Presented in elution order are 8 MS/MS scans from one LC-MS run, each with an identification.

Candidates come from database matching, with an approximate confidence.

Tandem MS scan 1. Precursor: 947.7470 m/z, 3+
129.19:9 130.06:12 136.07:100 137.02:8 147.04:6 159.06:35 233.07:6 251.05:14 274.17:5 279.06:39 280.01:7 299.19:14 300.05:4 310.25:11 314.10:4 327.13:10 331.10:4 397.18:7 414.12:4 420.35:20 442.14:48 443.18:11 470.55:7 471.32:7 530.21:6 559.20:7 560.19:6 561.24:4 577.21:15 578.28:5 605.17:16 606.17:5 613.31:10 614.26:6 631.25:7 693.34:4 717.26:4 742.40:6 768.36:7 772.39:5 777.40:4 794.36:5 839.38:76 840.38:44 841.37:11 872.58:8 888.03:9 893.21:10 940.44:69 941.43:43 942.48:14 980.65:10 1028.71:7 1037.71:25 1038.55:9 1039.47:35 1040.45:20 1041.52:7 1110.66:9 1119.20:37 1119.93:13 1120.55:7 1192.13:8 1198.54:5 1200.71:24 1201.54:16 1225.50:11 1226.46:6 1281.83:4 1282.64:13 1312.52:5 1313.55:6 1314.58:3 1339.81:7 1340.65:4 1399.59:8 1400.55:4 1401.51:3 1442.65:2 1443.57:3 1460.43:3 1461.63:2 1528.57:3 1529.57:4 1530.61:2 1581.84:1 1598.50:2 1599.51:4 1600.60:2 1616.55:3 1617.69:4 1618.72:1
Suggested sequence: YDYYYNTDSKESSWVTPESCLYK [90%]
Identified fragments: 130.06 y1-17, 136.07 imm(Y), 147.04 y1, 159.06 imm(W), 251.05 a2, 279.06 b2, 310.25 y2, 414.12 a3, 420.35 y7(2+), 442.14 b3, 443.18 b3+i, 577.21 a4, 605.17 b4, 606.17 b4+i, 613.31 y5, 742.40 y6, 768.36 b5, 839.38 y7, 840.38 y7+i, 872.58 y15(2+), 940.44 y8, 941.43 y8+i, 980.65 y17(2+), 1037.71 y18(2+), 1039.47 y9, 1040.45 y9+i, 1119.20 y19(2+), 1200.71 y20(2+), 1225.50 y10, 1226.46 y10+i, 1312.52 y11, 1313.55 b10, 1314.58 b10+i, 1399.59 y12, 1400.55 y12+i, 1442.65 b11, 1443.57 b11+i, 1528.57 y13, 1529.57 b12, 1530.61 b12+i, 1616.55 b13

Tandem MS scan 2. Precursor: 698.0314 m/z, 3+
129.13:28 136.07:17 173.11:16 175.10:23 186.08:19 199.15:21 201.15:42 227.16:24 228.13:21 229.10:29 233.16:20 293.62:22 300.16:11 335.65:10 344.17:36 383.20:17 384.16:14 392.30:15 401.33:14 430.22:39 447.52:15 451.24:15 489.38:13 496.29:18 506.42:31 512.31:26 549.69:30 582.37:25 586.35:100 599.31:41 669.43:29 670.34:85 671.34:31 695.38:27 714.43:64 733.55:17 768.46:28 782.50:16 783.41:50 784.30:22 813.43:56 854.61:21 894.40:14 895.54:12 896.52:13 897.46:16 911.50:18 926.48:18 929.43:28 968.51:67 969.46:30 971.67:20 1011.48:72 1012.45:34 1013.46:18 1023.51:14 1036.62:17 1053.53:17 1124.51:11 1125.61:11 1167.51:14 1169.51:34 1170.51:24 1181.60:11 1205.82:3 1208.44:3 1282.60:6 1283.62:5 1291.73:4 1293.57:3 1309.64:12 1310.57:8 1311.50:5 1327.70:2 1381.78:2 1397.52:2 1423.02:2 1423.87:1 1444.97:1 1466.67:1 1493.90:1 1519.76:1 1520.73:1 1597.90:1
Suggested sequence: SLLHMISNDIGQLACLHAR [90%]
Identified fragments: 173.11 a2, 175.10 y1, 201.15 b2, 229.10 y2-17, 300.16 y5(2+), 335.65 y6(2+), 383.20 y3, 451.24 b4, 496.29 y4, 506.42 b9(2+), 582.37 b5 or b11-18(2+), 599.31 y5, 670.34 y6, 671.34 y6+i, 695.38 b6, 782.50 b7, 783.41 y7, 784.30 y7+i, 894.40 y8-17, 896.52 b8, 911.50 y8, 968.51 y9, 969.46 y9+i, 1011.48 b9, 1012.45 b9+i, 1124.51 b10, 1181.60 b11, 1291.73 b12-18, 1293.57 y12-17, 1309.64 b12, 1493.90 b14

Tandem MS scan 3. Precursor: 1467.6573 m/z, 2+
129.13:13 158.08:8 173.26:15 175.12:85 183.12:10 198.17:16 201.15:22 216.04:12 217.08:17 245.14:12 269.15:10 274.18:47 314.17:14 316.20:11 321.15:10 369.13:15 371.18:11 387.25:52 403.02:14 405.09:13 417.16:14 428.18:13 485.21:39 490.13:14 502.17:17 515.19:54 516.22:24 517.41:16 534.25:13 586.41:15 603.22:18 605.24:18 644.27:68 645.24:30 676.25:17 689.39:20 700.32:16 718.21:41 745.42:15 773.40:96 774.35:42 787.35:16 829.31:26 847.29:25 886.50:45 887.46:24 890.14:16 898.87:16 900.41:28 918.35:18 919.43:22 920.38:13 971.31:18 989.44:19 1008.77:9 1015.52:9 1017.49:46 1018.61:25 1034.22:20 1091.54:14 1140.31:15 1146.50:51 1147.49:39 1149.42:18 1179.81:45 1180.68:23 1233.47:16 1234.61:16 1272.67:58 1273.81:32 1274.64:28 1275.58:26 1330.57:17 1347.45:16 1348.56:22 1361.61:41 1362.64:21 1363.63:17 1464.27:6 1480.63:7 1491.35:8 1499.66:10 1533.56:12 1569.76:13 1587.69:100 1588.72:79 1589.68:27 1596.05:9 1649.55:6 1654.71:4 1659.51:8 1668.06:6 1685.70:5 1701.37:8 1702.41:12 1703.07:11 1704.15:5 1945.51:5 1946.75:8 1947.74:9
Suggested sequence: SLLCGEDEAADENPESQEMLEEQLVR [90%]
Identified fragments: 158.08 y1-17, 175.12 y1, 183.12 b2-18, 201.15 b2, 274.18 y2, 314.17 b3, 369.13 y3-18, 387.25 y3, 417.16 b4, 515.19 y4, 516.22 y4+i, 603.22 b6, 644.27 y5, 645.24 y5+i, 700.32 b7-18, 718.21 b7, 773.40 y6, 774.35 y6+i, 829.31 b8-18, 847.29 b8, 886.50 y7, 887.46 y7+i, 900.41 b9-18, 918.35 b9, 971.31 b10-18, 989.44 b10, 1017.49 y8, 1018.61 y8+i, 1146.50 y9, 1147.49 y9+i, 1233.47 b12, 1274.64 y10, 1275.58 y10+i, 1347.45 b13, 1361.61 y11, 1362.64 y11+i, 1587.69 y13, 1588.72 y13+i

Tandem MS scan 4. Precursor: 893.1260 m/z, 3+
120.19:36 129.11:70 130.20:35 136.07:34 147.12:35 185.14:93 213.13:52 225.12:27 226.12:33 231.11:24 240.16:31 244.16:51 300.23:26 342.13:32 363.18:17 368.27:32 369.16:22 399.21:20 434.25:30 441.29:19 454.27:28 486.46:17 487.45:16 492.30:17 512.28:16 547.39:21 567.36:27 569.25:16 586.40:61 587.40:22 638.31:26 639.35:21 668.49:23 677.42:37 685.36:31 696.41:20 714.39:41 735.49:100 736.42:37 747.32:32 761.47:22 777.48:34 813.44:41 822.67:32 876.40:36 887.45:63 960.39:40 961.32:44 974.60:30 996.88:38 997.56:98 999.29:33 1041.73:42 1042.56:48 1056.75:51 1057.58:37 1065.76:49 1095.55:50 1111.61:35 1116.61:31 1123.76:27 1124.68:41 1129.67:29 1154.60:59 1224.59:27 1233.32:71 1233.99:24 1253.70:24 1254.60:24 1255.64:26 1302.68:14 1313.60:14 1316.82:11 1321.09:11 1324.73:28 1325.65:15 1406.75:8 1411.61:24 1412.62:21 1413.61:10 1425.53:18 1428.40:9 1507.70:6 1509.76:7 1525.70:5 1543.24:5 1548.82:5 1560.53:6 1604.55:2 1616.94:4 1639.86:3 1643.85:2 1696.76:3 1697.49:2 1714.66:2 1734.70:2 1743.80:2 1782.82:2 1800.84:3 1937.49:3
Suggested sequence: VLSFTHPISFHSAETFESLLACLK [90%]
Identified fragments: 120.19 imm(F), 129.11 y1-18, 147.12 y1, 185.14 a2, 213.13 b2, 300.23 b3, 363.18 y3, 434.25 y4, 512.28 y9(2+), 547.39 y5, 668.49 b12-18(2+), 677.42 b12(2+), 685.36 b6, 747.32 y7, 777.48 b14(2+), 822.67 y22(3+), 876.40 y8, 887.45 prec-18(3+), 996.88 y18(2+), 1065.76 y19(2+), 1111.61 b10-18, 1124.68 y10, 1129.67 b10, 1224.59 y22-17(2+) or y22-18(2+), 1233.32 y22(2+), 1253.70 y11, 1324.73 y12, 1325.65 y12+i, 1406.75 b13-18, 1411.61 y13, 1412.62 y13+i, 1548.82 y14, 1782.82 y16

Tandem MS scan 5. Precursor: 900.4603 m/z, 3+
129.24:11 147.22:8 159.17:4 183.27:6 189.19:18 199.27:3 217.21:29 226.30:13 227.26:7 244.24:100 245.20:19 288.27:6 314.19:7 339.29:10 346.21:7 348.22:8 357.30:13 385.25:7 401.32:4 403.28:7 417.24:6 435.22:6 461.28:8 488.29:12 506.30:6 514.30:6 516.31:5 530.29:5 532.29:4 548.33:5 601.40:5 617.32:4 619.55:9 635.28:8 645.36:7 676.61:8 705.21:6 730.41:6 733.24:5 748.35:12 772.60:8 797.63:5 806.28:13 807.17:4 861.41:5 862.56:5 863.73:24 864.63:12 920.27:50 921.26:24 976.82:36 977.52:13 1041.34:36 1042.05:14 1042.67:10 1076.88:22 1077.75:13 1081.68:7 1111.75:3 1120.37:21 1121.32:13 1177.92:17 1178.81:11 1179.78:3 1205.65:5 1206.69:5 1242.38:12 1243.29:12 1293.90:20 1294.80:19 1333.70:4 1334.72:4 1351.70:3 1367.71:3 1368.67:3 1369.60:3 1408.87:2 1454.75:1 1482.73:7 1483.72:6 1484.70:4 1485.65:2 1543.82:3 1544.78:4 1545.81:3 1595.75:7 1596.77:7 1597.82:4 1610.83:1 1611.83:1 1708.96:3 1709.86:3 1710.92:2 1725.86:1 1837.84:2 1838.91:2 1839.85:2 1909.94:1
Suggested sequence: ICEDSAEILDSDVLDRPLNIMIPK [90%]
Identified fragments: 129.24 y1-18, 147.22 y1, 189.19 a2, 217.21 b2, 226.30 y2-18, 244.24 y2, 339.29 y3-18, 346.21 b3, 357.30 y3, 461.28 b4, 488.29 y4, 530.29 b5-18, 548.33 b5, 601.40 y5, 705.21 y12(2+), 730.41 b7-18, 748.35 b7, 806.28 y14(2+), 861.41 b8, 863.73 y15(2+), 920.27 y16(2+), 976.82 y17(2+), 1041.34 y18(2+), 1076.88 y19(2+), 1081.68 y9, 1120.37 y20(2+), 1177.92 y21(2+), 1242.38 y22(2+), 1293.90 y23(2+), 1408.87 y12, 1708.96 y15-17, 1709.86 y15-17+i

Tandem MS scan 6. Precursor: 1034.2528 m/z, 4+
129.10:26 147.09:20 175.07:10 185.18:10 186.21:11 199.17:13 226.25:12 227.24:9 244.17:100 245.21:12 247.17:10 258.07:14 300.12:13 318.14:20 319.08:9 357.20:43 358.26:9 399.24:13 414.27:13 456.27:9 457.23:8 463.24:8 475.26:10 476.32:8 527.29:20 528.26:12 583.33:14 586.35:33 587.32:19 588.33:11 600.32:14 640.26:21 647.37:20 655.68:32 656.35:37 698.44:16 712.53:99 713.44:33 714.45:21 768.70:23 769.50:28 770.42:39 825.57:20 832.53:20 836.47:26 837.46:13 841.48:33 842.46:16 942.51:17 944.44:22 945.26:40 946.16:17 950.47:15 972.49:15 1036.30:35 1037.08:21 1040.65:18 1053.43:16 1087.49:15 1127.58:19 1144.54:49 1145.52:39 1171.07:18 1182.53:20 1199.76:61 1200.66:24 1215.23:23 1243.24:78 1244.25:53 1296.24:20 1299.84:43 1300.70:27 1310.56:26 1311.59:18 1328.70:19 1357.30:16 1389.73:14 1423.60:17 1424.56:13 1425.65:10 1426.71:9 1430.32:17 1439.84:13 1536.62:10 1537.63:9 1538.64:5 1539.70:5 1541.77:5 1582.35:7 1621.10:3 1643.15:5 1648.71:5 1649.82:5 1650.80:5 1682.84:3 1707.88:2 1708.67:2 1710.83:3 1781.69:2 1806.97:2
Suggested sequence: RQEYMQNCEQLLLGSSQAFQHVGQTLGDMAGQEVLPK [90%]
Identified fragments: 129.10 a1 or y1-18, 147.09 y1, 226.25 y2-18, 244.17 y2, 357.20 y3, 358.26 y3+i, 414.27 b3, 456.27 y4, 527.29 b8(2+), 655.68 b10(2+), 712.53 b11(2+), 713.44 y6, 770.42 y7, 825.57 b13(2+), 836.47 b6, 837.46 b6+i, 841.48 y8, 842.46 y8+i, 950.47 b7, 972.49 y9, 1040.65 b18(2+), 1053.43 b8, 1087.49 y10, 1127.58 y21(2+) or y11-17, 1144.54 y11, 1145.52 y11+i, 1171.07 y22(2+), 1182.53 b9, 1243.24 y24(2+), 1296.24 b22(2+), 1299.84 y25(2+), 1310.56 b10, 1311.59 b10+i, 1423.60 b11, 1424.56 b11+i, 1430.32 b25-18(2+), 1536.62 b12, 1537.63 b12+i, 1541.77 y29(2+), 1682.84 b30(2+)

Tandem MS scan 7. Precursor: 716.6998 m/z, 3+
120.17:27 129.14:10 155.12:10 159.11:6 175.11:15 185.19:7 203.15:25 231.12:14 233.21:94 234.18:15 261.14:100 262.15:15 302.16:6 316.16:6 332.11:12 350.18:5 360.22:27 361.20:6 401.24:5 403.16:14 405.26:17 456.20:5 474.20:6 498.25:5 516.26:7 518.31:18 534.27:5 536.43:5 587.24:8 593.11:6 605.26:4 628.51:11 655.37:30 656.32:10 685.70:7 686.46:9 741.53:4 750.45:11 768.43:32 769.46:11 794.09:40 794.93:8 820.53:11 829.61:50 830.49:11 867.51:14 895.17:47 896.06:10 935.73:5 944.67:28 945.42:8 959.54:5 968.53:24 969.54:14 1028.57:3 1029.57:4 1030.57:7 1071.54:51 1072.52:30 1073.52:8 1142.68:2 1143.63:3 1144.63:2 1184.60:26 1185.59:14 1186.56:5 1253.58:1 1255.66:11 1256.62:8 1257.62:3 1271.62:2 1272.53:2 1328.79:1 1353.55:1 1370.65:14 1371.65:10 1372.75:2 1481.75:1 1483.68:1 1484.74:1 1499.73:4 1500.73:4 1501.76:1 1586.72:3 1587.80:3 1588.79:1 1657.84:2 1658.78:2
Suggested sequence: FLVMASEDALCTVLHLTER [90%]
Identified fragments: 120.17 imm(F), 175.11 y1, 203.15 y3(2+), 233.21 a2, 261.14 b2, 360.22 b3, 361.20 b3+i, 405.26 y3, 518.31 y4, 534.27 a5, 536.43 y9(2+), 593.11 y10(2+), 628.51 y11(2+), 655.37 y5, 656.32 y5+i, 685.70 y12(2+), 741.53 y13-18(2+), 750.45 y13(2+) or y6-18, 768.43 y6, 769.46 y6+i, 794.09 y14(2+), 820.53 y15-18(2+), 829.61 y15(2+), 867.51 y7, 895.17 y16(2+), 944.67 y17(2+), 968.53 y8, 969.54 y8+i, 1071.54 y9, 1072.52 y9+i, 1184.60 y10, 1185.59 y10+i, 1255.66 y11, 1256.62 y11+i, 1370.65 y12, 1371.65 y12+i, 1499.73 y13, 1500.73 y13+i, 1586.72 y14, 1587.80 y14+i, 1657.84 y15, 1658.78 y15+i

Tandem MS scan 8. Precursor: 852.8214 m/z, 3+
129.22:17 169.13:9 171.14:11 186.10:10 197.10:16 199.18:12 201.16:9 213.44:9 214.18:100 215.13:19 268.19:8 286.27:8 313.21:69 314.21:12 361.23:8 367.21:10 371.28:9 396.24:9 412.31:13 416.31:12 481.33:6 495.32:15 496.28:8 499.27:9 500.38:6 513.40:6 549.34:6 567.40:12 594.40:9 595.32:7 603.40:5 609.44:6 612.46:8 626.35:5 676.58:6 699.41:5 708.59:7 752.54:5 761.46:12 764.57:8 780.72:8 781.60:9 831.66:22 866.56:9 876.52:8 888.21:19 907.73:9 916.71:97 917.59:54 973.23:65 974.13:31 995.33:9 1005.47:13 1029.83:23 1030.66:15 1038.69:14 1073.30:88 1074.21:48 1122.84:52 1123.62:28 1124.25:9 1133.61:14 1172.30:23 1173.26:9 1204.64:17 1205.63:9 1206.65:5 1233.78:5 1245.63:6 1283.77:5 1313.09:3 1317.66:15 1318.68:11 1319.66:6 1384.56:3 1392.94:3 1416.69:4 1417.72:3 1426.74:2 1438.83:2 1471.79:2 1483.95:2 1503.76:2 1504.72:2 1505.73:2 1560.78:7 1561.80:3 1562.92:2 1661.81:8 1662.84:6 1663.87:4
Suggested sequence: VNVVSILGITGSVLAKEDGTLETLK [99%]
Identified fragments: 186.10 a2, 197.10 b2-17, 214.18 b2, 313.21 b3, 361.23 y3, 412.31 b4, 481.33 b5-18, 499.27 b5, 567.40 y10(2+), 594.40 b6-18, 603.40 y5, 612.46 b6, 752.54 y14(2+), 761.46 y7, 764.57 b8-18, 831.66 y16(2+), 876.52 y8, 888.21 y17(2+), 907.73 y18-18(2+), 916.71 y18(2+), 973.23 y19(2+), 1005.47 y9, 1029.83 y20(2+), 1073.30 y21(2+), 1122.84 y22(2+), 1133.61 y10, 1172.30 y23(2+), 1204.64 y11, 1317.66 y12, 1318.68 y12+i, 1416.69 y13, 1417.72 y13+i, 1503.76 y14, 1560.78 y15, 1561.80 y15+i, 1661.81 y16, 1662.84 y16+i

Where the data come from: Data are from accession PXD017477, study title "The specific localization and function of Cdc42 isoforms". Origin (species): Homo sapiens. The sample: strain: HEK; material: cell lysate; extract: GFP-Trap immunoprecipitation, on-bead trypsin/LysC digest; time: 2 days after transfection. The protease here was trypsin. Instrument and fragmentation method: Orbitrap Fusion, HCD. MS2 resolution: low (0.5 m/z tolerance).